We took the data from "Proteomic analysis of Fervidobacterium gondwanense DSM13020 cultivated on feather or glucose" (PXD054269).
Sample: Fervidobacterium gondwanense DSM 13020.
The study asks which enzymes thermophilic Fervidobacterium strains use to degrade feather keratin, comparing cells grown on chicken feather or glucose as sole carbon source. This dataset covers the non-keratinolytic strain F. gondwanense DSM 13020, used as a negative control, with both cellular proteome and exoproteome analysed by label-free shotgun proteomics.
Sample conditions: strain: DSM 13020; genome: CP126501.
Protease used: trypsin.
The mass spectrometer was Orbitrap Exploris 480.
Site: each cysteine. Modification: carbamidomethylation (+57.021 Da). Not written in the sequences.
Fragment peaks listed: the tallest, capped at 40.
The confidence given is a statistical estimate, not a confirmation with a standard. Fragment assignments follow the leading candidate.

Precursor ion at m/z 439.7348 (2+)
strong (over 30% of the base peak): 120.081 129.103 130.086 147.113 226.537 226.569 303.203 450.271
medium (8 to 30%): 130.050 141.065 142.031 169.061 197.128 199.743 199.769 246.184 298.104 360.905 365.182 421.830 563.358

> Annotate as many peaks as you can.
120.08 [imm(F)]; 129.10 [y1-H2O]; 130.09 [y1-NH3]; 147.11 [y1]; 169.06 [b2-H2O]; 246.18 [y2]; 298.10 [b3-H2O]; 303.20 [y3]; 450.27 [y4]; 563.36 [y5]

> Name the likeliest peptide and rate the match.
- EGEIFGVK 99%

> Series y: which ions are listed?
y1, y2, y3, y4 and y5.

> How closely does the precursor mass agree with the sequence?
The mass error is +0.6 ppm, as the calculated m/z is 439.7345.